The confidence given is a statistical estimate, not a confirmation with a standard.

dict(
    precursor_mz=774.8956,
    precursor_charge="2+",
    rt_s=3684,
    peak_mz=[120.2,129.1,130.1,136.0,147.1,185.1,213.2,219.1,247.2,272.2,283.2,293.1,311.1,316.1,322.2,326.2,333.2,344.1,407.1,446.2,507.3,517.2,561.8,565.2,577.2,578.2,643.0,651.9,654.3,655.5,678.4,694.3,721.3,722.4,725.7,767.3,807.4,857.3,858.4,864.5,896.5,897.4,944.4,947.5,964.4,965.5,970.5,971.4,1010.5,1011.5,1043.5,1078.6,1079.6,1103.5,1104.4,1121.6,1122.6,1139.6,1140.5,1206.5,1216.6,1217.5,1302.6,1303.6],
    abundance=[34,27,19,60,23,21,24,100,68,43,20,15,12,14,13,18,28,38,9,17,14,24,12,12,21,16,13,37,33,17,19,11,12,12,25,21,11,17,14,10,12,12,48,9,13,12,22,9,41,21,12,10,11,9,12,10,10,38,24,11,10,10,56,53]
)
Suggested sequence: VFYENEIHALWK (prob. 99%)
Mods: none
Monoisotopic mass: 1547.7773 Da
Precursor error: -0.4 ppm
Share of listed intensity explained: 54%
Bond coverage: 10 of 11
Precursor neutral mass: 1547.777 Da
Peaks accounted for:
| m/z | ion |
|---|---|
| 147.1 | y1 |
| 333.2 | y2 |
| 446.2 | y3 |
| 517.2 | y4 |
| 654.3 | y5 |
| 767.3 | y6 |
| 896.5 | y7 |
| 1010.5 | y8 |
| 1139.6 | y9 |
| 1302.6 | y10 |
| 651.9 | y10^2+ |
| 247.2 | b2 |
| 1103.5 | b9 |
| 1216.6 | b10 |
| 129.1 | y1-18 |
| 316.1 | y2-17 |
| 1121.6 | y9-18 |
| 219.1 | a2 |
| 120.2 | immonium F |
| 136.0 | immonium Y |
| 655.5 | y5 isotope |
| 1011.5 | y8 isotope |
| 1140.5 | y9 isotope |
| 1303.6 | y10 isotope |

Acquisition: In terms of species, the sample is from Xenopus laevis. Experimental condition: material: egg extract; extract: biotinylated H3.3 N-terminal tail peptide pull-down, streptavidin beads. Proteolysis: trypsin. Instrument used: Orbitrap Fusion. Fragmentation used: HCD. Fragment masses are of low resolution, good to about 0.5 m/z.